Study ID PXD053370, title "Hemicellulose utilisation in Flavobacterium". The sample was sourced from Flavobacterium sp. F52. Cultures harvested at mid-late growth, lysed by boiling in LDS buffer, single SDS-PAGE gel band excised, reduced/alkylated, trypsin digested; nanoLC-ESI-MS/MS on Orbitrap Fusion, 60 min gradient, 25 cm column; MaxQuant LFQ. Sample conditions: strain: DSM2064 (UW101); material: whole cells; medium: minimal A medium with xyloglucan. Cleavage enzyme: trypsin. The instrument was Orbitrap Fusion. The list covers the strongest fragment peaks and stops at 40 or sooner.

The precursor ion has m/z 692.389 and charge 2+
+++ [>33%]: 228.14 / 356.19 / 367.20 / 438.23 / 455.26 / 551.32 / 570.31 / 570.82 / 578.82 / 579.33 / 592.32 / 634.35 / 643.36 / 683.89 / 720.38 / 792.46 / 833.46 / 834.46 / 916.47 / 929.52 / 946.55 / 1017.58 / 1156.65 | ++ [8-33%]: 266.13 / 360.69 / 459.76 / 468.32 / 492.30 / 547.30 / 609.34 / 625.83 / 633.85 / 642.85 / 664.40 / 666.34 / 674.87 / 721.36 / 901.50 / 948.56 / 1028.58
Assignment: VQQVHQIIAYGK
How sure: secure
Competing matches: none
PTMs: none
Molecular formula: C63H102N18O17
Calculated monoisotopic mass: 1382.7670 Da
Explained intensity: 69%
Backbone bonds with an ion: 9 of 11
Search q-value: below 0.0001
Labelled peaks: y(4) = 438.23 | y(8) = 929.52 | y(3) = 367.20 | b(6) = 720.38 | y(5) = 551.32 | y(11)-17^2 = 634.35 | b(7) = 833.46 | precursor-17^2 = 683.89 | y(10)-17^2 M+1 = 570.82 | b(3) = 356.19 | y(10)-17^2 = 570.31 | b(2) = 228.14 | b(5) = 592.32 | b(9) = 1017.58 | y(7) = 792.46 | b(8) = 946.55 | b(4) = 455.26 | y(10)^2 = 578.82 | y(10) = 1156.65 | y(11)^2 = 642.85 | y(9) = 1028.58 | b(6)^2 = 360.69 | y(6) = 664.40